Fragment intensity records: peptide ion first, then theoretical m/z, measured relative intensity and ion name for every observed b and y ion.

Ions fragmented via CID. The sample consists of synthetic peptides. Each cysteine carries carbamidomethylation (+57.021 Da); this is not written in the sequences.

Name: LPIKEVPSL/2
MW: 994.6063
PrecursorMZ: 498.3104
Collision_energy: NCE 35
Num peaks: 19
211.144 5 b2
219.134 3 y2
316.187 29 y3
324.228 2 b3
340.721 1 b6²⁺
389.247 8 b7²⁺
393.242 2 y7²⁺
415.255 3 y4
432.763 18 b8²⁺
441.768 100 y8²⁺
452.323 3 b4
544.298 1 y5
581.366 2 b5
672.393 8 y6
680.434 37 b6
777.487 2 b7
785.477 15 y7
864.519 9 b8
882.529 8 y8

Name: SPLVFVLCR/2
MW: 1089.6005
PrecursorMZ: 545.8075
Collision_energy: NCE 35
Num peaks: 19
175.119 4 y1
185.092 4 b2
274.155 1 y4²⁺
298.176 24 b3
335.150 16 y2
347.689 1 y5²⁺
397.223 30 y6²⁺
397.245 30 b4
448.234 21 y3
453.765 4 y7²⁺
502.292 14 y8²⁺
547.302 1 y4
643.381 12 b6
694.370 100 y5
756.465 9 b7
793.439 21 y6
906.523 6 y7
916.496 3 b8
1003.576 1 y8

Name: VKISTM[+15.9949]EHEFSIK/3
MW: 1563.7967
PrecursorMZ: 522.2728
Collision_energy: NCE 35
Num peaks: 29
171.131 1 b3²⁺
228.171 5 b2
260.197 1 y2
265.171 1 b5²⁺
312.174 1 y5²⁺
341.255 3 b3
347.229 1 y3
428.287 1 b4
445.224 1 y7²⁺
471.739 1 b8²⁺
494.297 4 y4
529.334 1 b5
536.261 1 b9²⁺
569.266 4 y9²⁺
609.795 1 b10²⁺
612.782 17 y10²⁺
623.340 2 y5
653.311 1 b11²⁺
669.324 100 y11²⁺
676.370 1 b6
709.853 3 b12²⁺
733.371 6 y12²⁺
760.399 1 y6
805.412 1 b7
889.441 1 y7
1036.477 1 y8
1137.525 1 y9
1224.557 1 y10
1305.614 1 b11

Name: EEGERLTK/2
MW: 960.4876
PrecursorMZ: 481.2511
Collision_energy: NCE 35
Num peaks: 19
147.113 20 y1
248.160 14 y2
259.092 13 b2
259.176 13 y4²⁺
301.132 8 b5²⁺
316.114 9 b3
352.208 37 y6²⁺
357.674 18 b6²⁺
361.245 14 y3
408.198 34 b7²⁺
416.730 55 y7²⁺
445.157 100 b4
517.346 38 y4
601.258 11 b5
646.388 7 y5
703.410 57 y6
714.342 13 b6
815.389 26 b7
832.452 8 y7

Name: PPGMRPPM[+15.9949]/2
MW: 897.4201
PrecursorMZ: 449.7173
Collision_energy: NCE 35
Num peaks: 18
166.053 2 y1
195.113 2 b2
252.134 1 b3
263.106 1 y2
270.142 1 b5²⁺
318.668 1 b6²⁺
324.154 1 y5²⁺
360.159 4 y3
367.194 1 b7²⁺
383.175 1 b4
401.191 100 y7²⁺
516.260 3 y4
539.276 2 b5
636.329 1 b6
647.300 2 y5
704.322 13 y6
733.381 1 b7
801.375 17 y7

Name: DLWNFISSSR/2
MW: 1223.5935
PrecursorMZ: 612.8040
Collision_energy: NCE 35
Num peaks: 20
175.119 1 y1
229.118 13 b2
262.151 11 y2
275.153 1 y5²⁺
349.183 42 y3
405.709 1 y7²⁺
415.198 26 b3
436.215 100 y4
498.749 99 y8²⁺
529.241 15 b4
549.299 74 y5
555.291 2 y9²⁺
676.309 52 b5
696.367 34 y6
789.393 67 b6
810.410 75 y7
876.425 29 b7
963.457 8 b8
996.490 46 y8
1050.489 4 b9

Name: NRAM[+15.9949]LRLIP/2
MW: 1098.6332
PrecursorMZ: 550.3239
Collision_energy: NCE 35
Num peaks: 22
229.155 4 y2
245.116 1 b4²⁺
271.151 11 b2
301.658 1 b5²⁺
342.188 2 b3
342.239 2 y3
379.708 17 b6²⁺
379.733 17 y6²⁺
415.252 5 y7²⁺
436.250 30 b7²⁺
489.224 5 b4
492.792 100 b8²⁺
493.302 60 y8²⁺
498.340 3 y4
602.308 1 b5
611.424 4 y5
758.409 5 b6
758.459 5 y6
829.496 10 y7
871.493 4 b7
984.577 3 b8
985.598 2 y8

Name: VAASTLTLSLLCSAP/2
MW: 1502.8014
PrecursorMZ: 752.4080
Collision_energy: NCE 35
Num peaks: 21
242.150 1 b3
274.140 5 y3
329.182 3 b4
430.230 3 b5
434.170 17 y4
543.314 17 b6
547.254 15 y5
644.361 10 b7
660.339 19 y6
757.445 25 b8
844.477 15 b9
860.455 15 y8
957.562 14 b10
961.502 24 y9
1070.646 22 b11
1074.586 6 y10
1175.634 2 y11
1230.676 10 b12
1262.666 5 y12
1317.708 8 b13
1388.745 100 b14

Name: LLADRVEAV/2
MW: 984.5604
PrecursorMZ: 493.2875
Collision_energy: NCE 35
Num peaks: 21
189.123 12 y2
227.175 29 b2
285.174 1 b5²⁺
287.171 1 y5²⁺
298.213 4 b3
318.166 3 y3
334.708 1 b6²⁺
380.203 2 y7²⁺
399.229 5 b7²⁺
413.239 3 b4
417.234 2 y4
434.748 40 b8²⁺
436.745 3 y8²⁺
569.341 4 b5
573.336 3 y5
668.409 11 b6
688.362 10 y6
759.400 100 y7
797.452 34 b7
868.489 19 b8
872.484 4 y8

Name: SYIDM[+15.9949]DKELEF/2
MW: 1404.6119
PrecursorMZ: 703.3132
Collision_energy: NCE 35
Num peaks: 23
251.103 5 b2
295.129 6 y2
364.187 3 b3
408.213 1 y3
435.189 1 b7²⁺
464.210 1 y7²⁺
479.214 3 b4
537.255 1 y4
556.252 14 b9²⁺
578.266 9 y9²⁺
620.774 100 b10²⁺
626.249 3 b5
659.797 1 y10²⁺
665.350 2 y5
741.276 5 b6
780.377 3 y6
869.371 4 b7
927.413 3 y7
998.414 12 b8
1042.440 9 y8
1111.498 40 b9
1155.524 5 y9
1240.540 20 b10

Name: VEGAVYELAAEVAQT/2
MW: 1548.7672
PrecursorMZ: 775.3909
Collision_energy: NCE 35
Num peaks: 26
229.118 2 b2
248.124 6 y2
286.140 3 b3
319.161 13 y3
357.177 10 b4
418.230 23 y4
456.245 27 b5
547.272 31 y5
618.309 45 y6
619.309 34 b6
689.346 60 y7
748.351 36 b7
802.430 18 y8
861.435 100 b8
931.473 16 y9
932.472 100 b9
1003.509 79 b10
1094.536 24 y10
1132.552 92 b11
1193.605 4 y11
1231.620 82 b12
1264.642 1 y12
1302.658 44 b13
1321.663 1 y13
1430.716 1 b14
1450.706 1 y14

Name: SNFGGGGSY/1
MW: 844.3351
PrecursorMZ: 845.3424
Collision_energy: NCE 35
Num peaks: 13
269.113 2 y2
326.135 1 y3
349.151 1 b3
383.156 3 y4
406.172 2 b4
440.178 13 y5
463.194 12 b5
497.199 42 y6
520.215 11 b6
577.237 17 b7
644.267 100 y7
664.269 44 b8
758.310 2 y8

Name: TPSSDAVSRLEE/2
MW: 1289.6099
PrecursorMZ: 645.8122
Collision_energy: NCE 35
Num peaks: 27
199.108 5 b2
277.103 4 y2
286.140 3 b3
373.172 4 b4
390.187 3 y3
402.217 1 y7²⁺
451.222 9 b9²⁺
488.199 15 b5
503.246 1 y9²⁺
507.764 12 b10²⁺
546.288 15 y4
546.762 15 y10²⁺
559.236 9 b6
572.286 100 b11²⁺
595.288 36 y11²⁺
633.320 49 y5
658.304 5 b7
732.389 28 y6
745.336 2 b8
803.426 30 y7
901.437 13 b9
918.453 18 y8
1005.485 15 y9
1014.521 17 b10
1092.517 21 y10
1143.564 7 b11
1189.570 1 y11